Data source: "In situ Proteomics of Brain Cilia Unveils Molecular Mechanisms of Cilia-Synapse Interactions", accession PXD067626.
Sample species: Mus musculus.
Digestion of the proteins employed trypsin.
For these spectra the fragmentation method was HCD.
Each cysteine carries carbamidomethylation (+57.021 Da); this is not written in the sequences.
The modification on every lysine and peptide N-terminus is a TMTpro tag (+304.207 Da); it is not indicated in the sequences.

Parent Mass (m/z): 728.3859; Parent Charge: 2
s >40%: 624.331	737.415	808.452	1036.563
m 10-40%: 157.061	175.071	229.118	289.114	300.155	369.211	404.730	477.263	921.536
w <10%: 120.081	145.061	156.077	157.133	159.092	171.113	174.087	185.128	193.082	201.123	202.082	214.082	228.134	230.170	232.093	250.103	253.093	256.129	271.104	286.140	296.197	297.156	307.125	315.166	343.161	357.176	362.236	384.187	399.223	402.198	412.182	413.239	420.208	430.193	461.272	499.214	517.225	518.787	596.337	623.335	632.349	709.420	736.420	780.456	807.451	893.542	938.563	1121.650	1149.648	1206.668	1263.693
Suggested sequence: GDFIALDLGGSS
P(correct): 99%
Monoisotopic mass: 1454.7578 Da
Share of listed intensity explained: 84%
Cleavages seen: 10 of 11
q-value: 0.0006
Source protein: Hexokinase-1 (Hk1, P17710)
Residues: 134-145
Protein's organism: Mus musculus
Observed mass: 1454.757 Da
Peptide ends: one end was not made by the enzyme
Residues whose order the peaks leave open: none
Interpreted peaks: 120.081 immonium F, 145.061 GS internal, 157.133 IA-CO internal, 171.113 LG internal, 175.071 y2-H2O, 185.128 IA internal, 193.082 y2, 201.123 LD-CO internal, 202.082 GGS internal, 228.134 LGG internal, 229.118 LD internal, 232.093 y3-H2O, 250.103 y3, 286.140 DLG internal, 289.114 y4-H2O, 300.155 ALD internal, 307.125 y4, 315.166 LGGS internal, 343.161 DLGG internal, 362.236 b1, 399.223 LDLG internal, 402.198 y5-H2O, 413.239 IALD internal, 420.208 y5, 477.263 b2, 517.225 y6-H2O, 596.337 a3, 624.331 b3, 709.420 a4, 737.415 b4, 780.456 a5, 808.452 b5, 893.542 a6, 921.536 b6, 1036.563 b7, 1121.650 a8, 1149.648 b8, 1206.668 b9, 1263.693 b10